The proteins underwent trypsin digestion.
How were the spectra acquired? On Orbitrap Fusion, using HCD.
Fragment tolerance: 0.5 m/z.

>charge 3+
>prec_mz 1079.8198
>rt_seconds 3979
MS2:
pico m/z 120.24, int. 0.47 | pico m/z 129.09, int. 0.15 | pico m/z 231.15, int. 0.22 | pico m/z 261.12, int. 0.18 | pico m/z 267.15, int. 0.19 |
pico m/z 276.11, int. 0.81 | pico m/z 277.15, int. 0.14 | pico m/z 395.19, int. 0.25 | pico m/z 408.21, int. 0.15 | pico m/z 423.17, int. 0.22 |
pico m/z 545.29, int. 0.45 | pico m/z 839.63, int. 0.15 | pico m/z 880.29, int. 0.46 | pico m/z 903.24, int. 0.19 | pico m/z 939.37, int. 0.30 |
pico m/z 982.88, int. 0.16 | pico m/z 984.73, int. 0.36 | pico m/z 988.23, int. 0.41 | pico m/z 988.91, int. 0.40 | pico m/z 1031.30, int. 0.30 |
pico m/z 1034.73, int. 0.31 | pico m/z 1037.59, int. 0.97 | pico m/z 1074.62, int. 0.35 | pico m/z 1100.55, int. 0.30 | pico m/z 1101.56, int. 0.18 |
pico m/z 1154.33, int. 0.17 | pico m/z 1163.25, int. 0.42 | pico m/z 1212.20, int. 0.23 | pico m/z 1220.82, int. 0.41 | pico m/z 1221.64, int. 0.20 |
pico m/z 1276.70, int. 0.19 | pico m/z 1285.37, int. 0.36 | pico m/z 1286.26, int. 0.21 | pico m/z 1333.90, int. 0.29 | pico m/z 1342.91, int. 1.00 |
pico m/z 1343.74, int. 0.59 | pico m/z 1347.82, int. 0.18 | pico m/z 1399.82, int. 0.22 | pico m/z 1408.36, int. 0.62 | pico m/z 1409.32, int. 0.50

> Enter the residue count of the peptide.
It has 27 residues.

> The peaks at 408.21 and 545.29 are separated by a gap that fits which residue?
Delta = 137.08; match: histidine (H) (residue mass 137.06).

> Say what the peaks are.
| m/z | ion |
|---|---|
| 261.12 | y2 |
| 408.21 | y3 |
| 545.29 | y4 |
| 1100.55 | y9 |
| 903.24 | y15 2+ |
| 984.73 | y16 2+ |
| 1163.25 | y19 2+ |
| 1220.82 | y20 2+ |
| 1285.37 | y21 2+ |
| 1342.91 | y22 2+ |
| 1408.36 | y23 2+ |
| 939.37 | y23 3+ |
| 988.23 | y24 3+ |
| 1037.59 | y25 3+ |
| 129.09 | b2 |
| 276.11 | b3 |
| 423.17 | b4 |
| 395.19 | y6 2+ or a4 |
| 1031.30 | b26 3+ or y25-H2O 3+ |
| 1333.90 | y22-H2O 2+ or y22-NH3 2+ |
| 120.24 | Imm-F |
| 1101.56 | y9 M+1 |

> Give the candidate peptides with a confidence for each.
GAFFMDEDEEVYKRDFSAPTLEDHFNK (99%)

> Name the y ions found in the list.
y2, y3, y4, y9, y15, y16, y19, y20, y21, y22, y23, y24 and y25.

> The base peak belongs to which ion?
Ion y22 2+ is the peak at m/z 1342.91: the last 22 residues (DEDEEVYKRDFSAPTLEDHFNK), charge 2+.

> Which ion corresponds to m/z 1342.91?
At m/z 1342.91 the ion is y22 2+, which denotes the last 22 residues (DEDEEVYKRDFSAPTLEDHFNK), charge 2+.